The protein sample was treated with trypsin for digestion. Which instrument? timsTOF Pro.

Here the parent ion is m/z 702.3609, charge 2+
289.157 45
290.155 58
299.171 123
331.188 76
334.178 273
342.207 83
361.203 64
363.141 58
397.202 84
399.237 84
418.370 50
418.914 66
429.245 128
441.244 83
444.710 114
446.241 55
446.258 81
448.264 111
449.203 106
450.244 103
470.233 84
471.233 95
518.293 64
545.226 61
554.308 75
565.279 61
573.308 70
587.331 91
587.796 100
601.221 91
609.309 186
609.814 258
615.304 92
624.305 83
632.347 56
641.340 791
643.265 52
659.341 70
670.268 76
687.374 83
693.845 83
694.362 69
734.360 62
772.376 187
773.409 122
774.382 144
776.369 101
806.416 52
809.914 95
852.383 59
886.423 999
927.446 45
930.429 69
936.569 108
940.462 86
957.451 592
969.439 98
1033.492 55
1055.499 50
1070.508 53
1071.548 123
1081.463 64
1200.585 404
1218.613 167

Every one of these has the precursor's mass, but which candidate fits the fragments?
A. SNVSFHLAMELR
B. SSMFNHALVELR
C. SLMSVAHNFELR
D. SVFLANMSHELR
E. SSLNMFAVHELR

Answer: D (SVFLANMSHELR). Totals of matched b and y ions: 1 for A, 2 for B, 1 for C, 10 for D and 2 for E.

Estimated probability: 99%
Assignments: 886.423 is y7; 641.340 is y5; 957.451 is y8; 1200.585 is y10-NH3; 334.178 is b3; 609.814 is y10++ 13C; 772.376 is y6; 609.309 is y10++; 429.245 is b4-H2O; 299.171 is internal-LAN; 615.304 is b11++; 399.237 is y3-H2O; 470.233 is y8-H2O++; 624.305 is y5-NH3; 693.845 is prec-NH3++; 554.308 is y4; 518.293 is b5; 632.347 is b6; 446.241 is internal-FLAN